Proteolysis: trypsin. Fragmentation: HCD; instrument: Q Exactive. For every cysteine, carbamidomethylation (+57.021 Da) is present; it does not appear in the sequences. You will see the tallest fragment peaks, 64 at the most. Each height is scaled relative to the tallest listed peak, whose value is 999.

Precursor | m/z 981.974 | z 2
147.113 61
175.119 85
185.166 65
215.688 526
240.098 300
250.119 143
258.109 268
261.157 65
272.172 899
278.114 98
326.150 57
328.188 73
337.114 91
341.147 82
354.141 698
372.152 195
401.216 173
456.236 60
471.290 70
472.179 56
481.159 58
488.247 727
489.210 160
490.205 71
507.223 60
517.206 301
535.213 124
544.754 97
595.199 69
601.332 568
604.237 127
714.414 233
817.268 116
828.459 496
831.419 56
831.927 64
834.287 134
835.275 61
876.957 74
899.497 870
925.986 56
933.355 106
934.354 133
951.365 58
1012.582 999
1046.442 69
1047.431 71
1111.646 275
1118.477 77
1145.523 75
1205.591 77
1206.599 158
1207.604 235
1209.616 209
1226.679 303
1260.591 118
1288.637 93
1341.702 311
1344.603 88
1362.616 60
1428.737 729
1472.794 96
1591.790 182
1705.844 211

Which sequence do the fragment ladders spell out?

A precursor at m/z 981.974 with charge 2+ means a neutral mass of 1961.933 Da.

y ions: C-terminus first, starting mass water plus a proton (19.018):
y1 175.119: +156.101 = R
y2 272.172: +97.053 = P
y3 401.216: +129.044 = E
y4 488.247: +87.031 = S
y5 601.332: +113.085 = L/I
y6 714.414: +113.082 = L/I
y7 828.459: +114.045 = N
y8 899.497: +71.038 = A
y9 1012.582: +113.085 = L/I
y10 1111.646: +99.064 = V
y11 1226.679: +115.033 = D
y12 1341.702: +115.023 = D
y13 1428.737: +87.035 = S
y14 1591.790: +163.053 = Y
y15 1705.844: +114.054 = N
How far from the last y ion to MH+? 257.10 = perhaps A + W, or C(+57.02) + P, or E + Q (order unknown)

b series | from N-terminus | start H+ (1.007):
b2 258.109: +257.102 = perhaps A + W, or C(+57.02) + P, or E + Q (order unknown)
b3 372.152: +114.043 = N
b4 535.213: +163.061 = Y
b? 951.365: +416.152 = a gap, left open
b? 1362.616: +411.251 = a gap, left open

Putting the steps together: [257.102 Da]NYSDDVLANLLSEPR. This is not a full sequence. L = Leu or Ile.

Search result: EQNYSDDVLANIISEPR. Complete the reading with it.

257.102 Da is EQ, whose residues add up to 257.101.
Its calculated mass is 1961.933 Da, and the precursor gives 1961.933.

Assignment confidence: 99%
What each peak is: y1 = 175.119, y2 = 272.172, y3 = 401.216, y4 = 488.247, y5 = 601.332, y6 = 714.414, y7 = 828.459, y8 = 899.497, y9 = 1012.582, y10 = 1111.646, y11 = 1226.679, y12 = 1341.702, y13 = 1428.737, y14 = 1591.790, y15 = 1705.844, b2 = 258.109, b3 = 372.152, b4 = 535.213, b8 = 951.365, b12 = 1362.616, b2-H2O = 240.098, b3-H2O = 354.141, b4-H2O = 517.206, b5-H2O = 604.237, b7-H2O = 834.287, b7-NH3 = 835.275, b8-H2O = 933.355, b9-H2O = 1046.442, b9-NH3 = 1047.431, b12-H2O = 1344.603, a4 = 507.223, int(NY-CO) = 250.119, int(NY) = 278.114, int(DVL) = 328.188, int(YSDD) = 481.159